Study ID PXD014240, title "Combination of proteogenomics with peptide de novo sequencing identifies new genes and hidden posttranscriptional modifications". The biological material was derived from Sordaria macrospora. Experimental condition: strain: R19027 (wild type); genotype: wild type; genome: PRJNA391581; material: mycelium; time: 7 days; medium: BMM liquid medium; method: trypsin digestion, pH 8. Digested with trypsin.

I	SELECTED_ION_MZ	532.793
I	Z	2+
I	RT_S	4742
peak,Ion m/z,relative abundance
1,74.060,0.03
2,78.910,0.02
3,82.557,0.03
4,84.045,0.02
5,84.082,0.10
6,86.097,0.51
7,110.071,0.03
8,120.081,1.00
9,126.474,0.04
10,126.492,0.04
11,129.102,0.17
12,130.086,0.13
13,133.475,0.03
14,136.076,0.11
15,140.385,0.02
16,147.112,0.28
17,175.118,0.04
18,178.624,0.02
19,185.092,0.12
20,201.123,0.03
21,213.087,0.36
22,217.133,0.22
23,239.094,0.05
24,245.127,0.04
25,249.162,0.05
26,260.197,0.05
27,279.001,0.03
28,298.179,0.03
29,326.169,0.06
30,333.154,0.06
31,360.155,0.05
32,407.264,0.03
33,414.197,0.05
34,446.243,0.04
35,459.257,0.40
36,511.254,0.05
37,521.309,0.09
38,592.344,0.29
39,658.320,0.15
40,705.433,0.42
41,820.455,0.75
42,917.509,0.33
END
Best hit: FPDLANFLK
ID confidence: very high
Intensity explained: 90%
Cleavages seen: 8 of 8
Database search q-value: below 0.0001
Source protein: Mediator of RNA polymerase II transcription subunit 16 (MED16, A0A8S8ZZ31)
Precursor neutral mass: 1063.571 Da
Peak labels:
imm(K-17)	84.082
imm(L/I)	86.097
imm(F)	120.081
y1-18	129.102
y1-17	130.086
y1	147.112
int(PD-28)	185.092
int(PD)	213.087
a2	217.133
b2	245.127
y2	260.197
int(PDL)	326.169
int(ANF)	333.154
b3	360.155
y3	407.264
int(DLAN)	414.197
y8^2	459.257
int(PDLAN)	511.254
y4	521.309
y5	592.344
b6	658.320
y6	705.433
y7	820.455
y8	917.509